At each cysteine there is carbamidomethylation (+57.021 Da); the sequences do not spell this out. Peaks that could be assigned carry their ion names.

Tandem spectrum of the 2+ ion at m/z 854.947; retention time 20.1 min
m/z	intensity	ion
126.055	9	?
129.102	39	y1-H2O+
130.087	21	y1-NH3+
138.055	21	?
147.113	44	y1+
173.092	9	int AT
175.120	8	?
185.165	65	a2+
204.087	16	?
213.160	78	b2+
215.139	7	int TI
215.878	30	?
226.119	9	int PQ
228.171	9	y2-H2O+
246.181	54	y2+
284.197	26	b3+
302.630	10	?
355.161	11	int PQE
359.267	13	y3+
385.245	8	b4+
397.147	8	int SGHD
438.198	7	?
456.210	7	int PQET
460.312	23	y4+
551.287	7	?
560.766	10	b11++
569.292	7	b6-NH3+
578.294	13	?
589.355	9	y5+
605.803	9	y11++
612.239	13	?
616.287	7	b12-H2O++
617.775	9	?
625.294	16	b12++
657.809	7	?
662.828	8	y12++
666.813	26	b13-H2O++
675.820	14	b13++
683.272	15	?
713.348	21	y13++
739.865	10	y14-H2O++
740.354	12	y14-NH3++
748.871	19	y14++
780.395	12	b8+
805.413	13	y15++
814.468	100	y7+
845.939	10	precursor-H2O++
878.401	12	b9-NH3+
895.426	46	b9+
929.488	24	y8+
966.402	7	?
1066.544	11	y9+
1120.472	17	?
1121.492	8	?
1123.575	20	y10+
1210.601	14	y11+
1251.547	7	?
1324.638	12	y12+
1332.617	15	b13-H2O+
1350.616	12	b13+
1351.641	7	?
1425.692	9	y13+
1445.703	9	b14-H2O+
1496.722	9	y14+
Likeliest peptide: VLATNSGHDPQETIVK (high, 99%)
Theoretical neutral mass: 1707.8792 Da
Matched intensity: 82%
Cleavages seen: 14 of 15
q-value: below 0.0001
Protein: T complex protein 1 subunit zeta (EmuJ_000140900, A0A077RCZ4)
Position in protein: 459-474
Measured neutral mass: 1707.879 Da

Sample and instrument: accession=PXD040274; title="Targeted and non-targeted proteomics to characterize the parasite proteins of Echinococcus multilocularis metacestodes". The biological material was derived from Echinococcus multilocularis. Experimental condition: material: metacestode vesicle tissue; method: nanoLC C18, Q Exactive, data-dependent label-free. Proteins were cut into peptides with trypsin. Tandem mass spectra were obtained by HCD.